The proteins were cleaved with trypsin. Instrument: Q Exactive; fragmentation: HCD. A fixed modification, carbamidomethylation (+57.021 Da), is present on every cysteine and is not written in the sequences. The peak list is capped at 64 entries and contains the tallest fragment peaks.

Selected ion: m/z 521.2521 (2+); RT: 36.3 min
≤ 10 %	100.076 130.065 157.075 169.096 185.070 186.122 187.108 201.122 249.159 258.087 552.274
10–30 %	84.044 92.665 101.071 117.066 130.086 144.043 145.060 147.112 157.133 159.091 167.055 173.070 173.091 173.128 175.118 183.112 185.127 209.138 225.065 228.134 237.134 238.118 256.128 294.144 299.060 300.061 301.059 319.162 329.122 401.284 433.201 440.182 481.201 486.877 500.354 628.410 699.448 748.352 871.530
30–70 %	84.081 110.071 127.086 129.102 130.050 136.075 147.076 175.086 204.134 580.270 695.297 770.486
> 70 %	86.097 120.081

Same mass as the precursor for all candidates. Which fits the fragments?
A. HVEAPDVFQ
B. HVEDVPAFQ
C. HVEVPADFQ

B, peptide HVEDVPAFQ.

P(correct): 98%
Matched peaks: 84.044 -> Imm-E-H2O | 101.071 -> Imm-Q | 110.071 -> Imm-H | 120.081 -> Imm-F | 130.050 -> y1-NH3 | 147.076 -> y1 | 209.138 -> a2 | 237.134 -> b2 | 294.144 -> y2 | 481.201 -> b4 | 552.274 -> a5 | 580.270 -> b5 | 748.352 -> b7